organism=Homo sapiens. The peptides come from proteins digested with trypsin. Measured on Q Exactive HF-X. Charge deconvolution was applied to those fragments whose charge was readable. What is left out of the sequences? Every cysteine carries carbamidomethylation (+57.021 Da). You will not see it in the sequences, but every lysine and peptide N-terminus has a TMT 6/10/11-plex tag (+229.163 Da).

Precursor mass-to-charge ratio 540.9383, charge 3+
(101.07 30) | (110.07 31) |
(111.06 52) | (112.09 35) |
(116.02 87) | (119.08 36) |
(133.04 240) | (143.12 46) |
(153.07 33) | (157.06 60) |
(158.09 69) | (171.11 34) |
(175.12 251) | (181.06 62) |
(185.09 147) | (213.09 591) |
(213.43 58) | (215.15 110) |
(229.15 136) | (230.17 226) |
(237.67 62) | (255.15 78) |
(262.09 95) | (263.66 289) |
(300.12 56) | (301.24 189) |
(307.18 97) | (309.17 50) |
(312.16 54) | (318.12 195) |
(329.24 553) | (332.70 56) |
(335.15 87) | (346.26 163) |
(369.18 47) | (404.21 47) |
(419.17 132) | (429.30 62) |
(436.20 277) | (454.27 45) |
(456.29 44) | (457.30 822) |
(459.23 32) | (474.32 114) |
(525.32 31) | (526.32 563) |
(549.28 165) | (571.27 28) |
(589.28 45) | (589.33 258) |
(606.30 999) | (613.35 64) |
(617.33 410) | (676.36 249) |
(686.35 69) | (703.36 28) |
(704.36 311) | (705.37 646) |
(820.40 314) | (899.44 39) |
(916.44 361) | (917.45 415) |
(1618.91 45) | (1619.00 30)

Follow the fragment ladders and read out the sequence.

Precursor m/z = 540.9383, charge = 3+, neutral mass = 1619.793 Da.

In the y series, reading runs from the C-terminus and begins at water plus a proton (19.018):
y1 175.12: +156.10 = R
y2 335.15: +160.03 = C(+57.02)
y3 436.20: +101.05 = T
y4 549.28: +113.08 = L/I
y5 606.30: +57.02 = G
y6 705.37: +99.07 = V
y7 820.40: +115.03 = D
y8 917.45: +97.05 = P
Difference between MH+ and the last y ion: 703.35 = an unassigned stretch

Reading from the N-terminal end, the b series starts at a proton (1.007):
b1 329.24: +328.23 = V with the terminal +229.16
b2 457.30: +128.06 = Q
b3 617.33: +160.03 = C(+57.02)
b4 704.36: +87.03 = S
b6 916.44: +212.08 = a gap, perhaps D + P

The peptide in the match is VQCSPDVGLTCR, at 1619.796 Da by calculation. The masses do not tell L from I, so that choice is not read from the ladders.

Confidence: firm, 99%
Fragment ions: 101.07 Q immonium, 112.09 R-NH3 immonium, 133.04 C(cam) immonium, 143.12 GL-CO internal, 158.09 y1-NH3, 171.11 GL internal, 175.12 y1, 185.09 SP internal, 213.09 PD internal, 230.17 intact tag, 262.09 TC internal, 300.12 SPD internal, 301.24 a1, 312.16 PDV internal, 318.12 y2-NH3, 329.24 b1, 335.15 y2, 369.18 PDVG internal, 419.17 y3-NH3, 429.30 a2, 436.20 y3, 457.30 b2, 459.23 y8 2+, 549.28 y4, 589.28 y5-NH3, 589.33 a3, 606.30 y5, 617.33 b3, 676.36 a4, 686.35 b4-H2O, 704.36 b4, 705.37 y6, 820.40 y7, 899.44 y8-H2O, 916.44 b6, 917.45 y8